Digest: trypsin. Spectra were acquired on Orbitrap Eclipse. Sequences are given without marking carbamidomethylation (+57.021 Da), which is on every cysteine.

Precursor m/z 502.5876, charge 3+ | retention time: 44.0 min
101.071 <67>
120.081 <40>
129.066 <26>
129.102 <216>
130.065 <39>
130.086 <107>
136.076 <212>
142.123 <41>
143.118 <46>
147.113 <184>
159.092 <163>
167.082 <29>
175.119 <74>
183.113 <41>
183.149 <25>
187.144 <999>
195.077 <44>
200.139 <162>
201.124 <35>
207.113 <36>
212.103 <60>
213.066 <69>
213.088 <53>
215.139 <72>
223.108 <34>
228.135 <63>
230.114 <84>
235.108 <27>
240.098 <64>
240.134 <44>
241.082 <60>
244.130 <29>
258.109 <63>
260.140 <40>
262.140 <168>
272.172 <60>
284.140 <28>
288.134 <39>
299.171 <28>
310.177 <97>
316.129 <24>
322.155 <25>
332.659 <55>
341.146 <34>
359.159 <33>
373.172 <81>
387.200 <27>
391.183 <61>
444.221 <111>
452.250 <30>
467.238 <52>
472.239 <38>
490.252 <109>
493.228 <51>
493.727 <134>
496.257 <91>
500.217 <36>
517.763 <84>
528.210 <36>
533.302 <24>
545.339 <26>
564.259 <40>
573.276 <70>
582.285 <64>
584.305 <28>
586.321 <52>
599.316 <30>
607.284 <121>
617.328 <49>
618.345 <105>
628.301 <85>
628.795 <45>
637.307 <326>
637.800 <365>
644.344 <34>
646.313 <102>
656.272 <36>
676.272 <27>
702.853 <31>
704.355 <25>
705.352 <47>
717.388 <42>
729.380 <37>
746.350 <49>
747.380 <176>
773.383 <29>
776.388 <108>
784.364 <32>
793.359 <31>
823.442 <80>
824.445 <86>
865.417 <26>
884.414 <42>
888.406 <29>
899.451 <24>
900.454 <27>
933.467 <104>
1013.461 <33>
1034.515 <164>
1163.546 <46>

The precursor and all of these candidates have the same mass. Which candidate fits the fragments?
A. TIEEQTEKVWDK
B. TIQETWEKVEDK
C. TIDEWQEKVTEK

B: TIQETWEKVEDK.

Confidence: 99%
Peak labels: 147.113: y1, 262.140: y2, 391.183: y3, 490.252: y4, 618.345: y5, 747.380: y6, 933.467: y7, 467.238: y7 2+, 1034.515: y8, 517.763: y8 2+, 1163.546: y9, 582.285: y9 2+, 646.313: y10 2+, 702.853: y11 2+, 215.139: b2, 472.239: b4, 888.406: b7, 129.102: y1-H2O, 130.086: y1-NH3, 244.130: y2-H2O, 373.172: y3-H2O, 729.380: y6-H2O, 573.276: y9-H2O 2+, 637.307: y10-H2O 2+, 637.800: y10-NH3 2+, 187.144: a2, 230.114: int. QE-CO, 240.098: int. QE-H2O, 258.109: int. QE, 260.140: int. TW-CO, 288.134: int. TW, 316.129: int. WE, 341.146: int. QET-H2O, 359.159: int. QET, 101.071: immonium Q, 159.092: immonium W
Another precursor seems to contribute: KVASSGSPWYGPDR (3+), giving 175.119: y1, 387.200: y3, 444.221: y4, 607.284: y5, 617.328: b7, 793.359: y6, 900.454: b9